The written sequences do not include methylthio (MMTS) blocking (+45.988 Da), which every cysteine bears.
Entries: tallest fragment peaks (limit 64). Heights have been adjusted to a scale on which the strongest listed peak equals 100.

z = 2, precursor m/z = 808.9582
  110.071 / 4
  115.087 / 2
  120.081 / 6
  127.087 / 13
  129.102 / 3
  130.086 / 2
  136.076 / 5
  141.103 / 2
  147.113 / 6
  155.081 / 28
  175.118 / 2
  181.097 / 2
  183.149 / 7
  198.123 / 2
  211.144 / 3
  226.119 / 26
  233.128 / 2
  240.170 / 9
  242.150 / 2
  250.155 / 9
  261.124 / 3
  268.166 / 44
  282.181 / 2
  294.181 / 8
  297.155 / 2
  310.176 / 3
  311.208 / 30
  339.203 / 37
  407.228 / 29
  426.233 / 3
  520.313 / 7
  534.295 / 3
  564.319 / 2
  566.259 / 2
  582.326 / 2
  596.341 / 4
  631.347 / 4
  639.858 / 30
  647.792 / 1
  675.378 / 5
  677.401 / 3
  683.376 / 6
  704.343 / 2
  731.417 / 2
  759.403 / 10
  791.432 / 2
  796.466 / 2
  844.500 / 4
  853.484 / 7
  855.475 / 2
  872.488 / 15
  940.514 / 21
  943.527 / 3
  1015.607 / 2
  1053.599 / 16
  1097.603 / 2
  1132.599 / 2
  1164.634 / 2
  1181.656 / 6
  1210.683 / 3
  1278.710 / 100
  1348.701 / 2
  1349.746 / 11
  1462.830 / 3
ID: GPLAPQISGLYLPYK 99%
PTMs: none; Calculated monoisotopic mass: 1615.8974 Da; Precursor mass error: +2.8 ppm; Bonds covered: 13 of 14; Source protein: 5'-nucleotidase (Nt5e, P21588); Neutral mass: 1615.902 Da; Order taken from the database: G1-P2
Ions assigned:
ion	m/z
y11	1278.710
b3	268.166
b4	339.203
a4	311.208
y11²⁺	639.858
y3	407.228
b2	155.081
int. PQ	226.119
y8	940.514
y9	1053.599
a2	127.087
y12	1349.746
a3	240.170
b3-H2O	250.155
int. PL-CO	183.149
y7	853.484
y4	520.313
y1	147.113
y10	1181.656
y5	683.376
imm. Y	136.076
y12²⁺	675.378
y11-NH3²⁺	631.347
int. PQISGL	596.341
y1-H2O	129.102
y13	1462.830
y2	310.176
b12	1210.683
int. PL	211.144
b7	677.401
int. PY	261.124
int. PQIS	426.233
int. PY-CO	233.128
int. PQ-CO	198.123
b11	1097.603
int. PLA	282.181
y10-NH3	1164.634
y10-H2O²⁺	582.326
y6	796.466
int. QI	242.150
y1-NH3	130.086
b6	564.319
int. APQ	297.155

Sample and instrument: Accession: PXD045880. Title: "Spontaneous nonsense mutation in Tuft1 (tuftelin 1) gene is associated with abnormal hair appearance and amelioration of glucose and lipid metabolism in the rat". This one is from Rattus norvegicus. Digestion protease: trypsin. Instrument = Orbitrap Exploris 480; fragmentation = HCD.